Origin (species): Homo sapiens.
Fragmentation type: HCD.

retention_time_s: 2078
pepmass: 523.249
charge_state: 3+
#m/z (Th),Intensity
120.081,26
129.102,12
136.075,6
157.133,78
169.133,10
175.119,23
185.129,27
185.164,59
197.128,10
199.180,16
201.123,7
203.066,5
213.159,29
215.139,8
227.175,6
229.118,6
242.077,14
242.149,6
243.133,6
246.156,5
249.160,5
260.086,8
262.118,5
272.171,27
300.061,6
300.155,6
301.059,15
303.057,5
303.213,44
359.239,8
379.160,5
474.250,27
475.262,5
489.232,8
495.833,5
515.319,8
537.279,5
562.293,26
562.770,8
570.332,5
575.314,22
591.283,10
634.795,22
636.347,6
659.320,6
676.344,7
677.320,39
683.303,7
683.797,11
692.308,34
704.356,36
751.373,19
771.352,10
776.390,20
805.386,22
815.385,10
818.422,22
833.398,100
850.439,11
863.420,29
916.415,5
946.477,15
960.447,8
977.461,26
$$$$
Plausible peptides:
1. ALDSGFNSVDSGDKR: very strong, 99%
Molecular formula: C64H102N20O26
Calculated mass: 1566.7274 Da
Matched intensity: 45%
Bonds covered: 11 of 14
Protein: DISP complex protein LRCH3 (LRCH3, Q96II8)
Residues: 308-322
Species: Homo sapiens
Observed mass: 1566.725 Da
Residues the ladder does not order: A1-L2, S4-G5, G12-D13
Fragment matches:
* 175.12 = y1
* 303.21 = y2
* 475.26 = y4
* 562.29 = y5
* 677.32 = y6
* 776.39 = y7
* 863.42 = y8
* 977.46 = y9
* 489.23 = y9++
* 562.77 = y10++
* 634.80 = y12++
* 692.31 = y13++
* 185.13 = b2
* 300.16 = b3
* 683.30 = y13-H2O++
* 683.80 = y13-NH3++
* 157.13 = a2
* 201.12 = internal LD-CO
* 203.07 = internal DS
* 229.12 = internal LD
* 242.08 = internal DSG-H2O
* 260.09 = internal DSG
* 262.12 = internal FN
* 120.08 = Imm-F